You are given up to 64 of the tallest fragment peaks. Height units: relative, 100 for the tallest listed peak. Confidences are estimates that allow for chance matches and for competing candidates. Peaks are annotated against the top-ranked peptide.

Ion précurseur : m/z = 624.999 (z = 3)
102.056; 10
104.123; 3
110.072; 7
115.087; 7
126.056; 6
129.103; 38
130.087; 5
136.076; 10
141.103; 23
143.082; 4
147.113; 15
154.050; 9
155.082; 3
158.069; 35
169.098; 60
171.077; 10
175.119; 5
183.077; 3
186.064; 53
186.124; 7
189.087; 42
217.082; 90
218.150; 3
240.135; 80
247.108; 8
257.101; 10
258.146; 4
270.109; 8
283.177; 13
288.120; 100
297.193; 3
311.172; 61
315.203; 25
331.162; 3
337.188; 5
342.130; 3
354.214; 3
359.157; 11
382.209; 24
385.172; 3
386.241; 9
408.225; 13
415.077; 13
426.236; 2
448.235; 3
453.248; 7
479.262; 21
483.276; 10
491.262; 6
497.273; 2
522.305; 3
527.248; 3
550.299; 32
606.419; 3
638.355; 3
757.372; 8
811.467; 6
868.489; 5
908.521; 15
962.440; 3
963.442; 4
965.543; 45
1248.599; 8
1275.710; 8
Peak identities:
imm. E 102.056
y1-18 129.103
y1-17 130.087
y1 147.113
a2 189.087
b2 217.082
y2 218.150
internal AAP 240.135
b3-18 270.109
b3 288.120
y3-18 297.193
internal AAPA 311.172
y3 315.203
a4 331.162
internal PAAP 337.188
internal K(cam)AP 354.214
b4 359.157
y4 386.241
internal PAAPA 408.225
y8-17^2 426.236
internal PAAPAA 479.262
y9^2 483.276
b6 527.248
y13^2 638.355
y8 868.489
y9 965.543
y13 1275.710
Shortlist:
1. SEAAPAAPAAAPPAEK(cam)APAK [toss-up, 45%]
2. SEAAPAAPAAAPPAE(cam)KAPAK [long shot, 25%]

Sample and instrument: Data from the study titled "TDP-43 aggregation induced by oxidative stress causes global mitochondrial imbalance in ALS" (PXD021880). The sample originates from Mus musculus. For digestion, trypsin was used. Instrument for these spectra: Q Exactive HF. These are deconvoluted peaks, so an ion of higher charge, the precursor included, can appear at its 1+ m/z.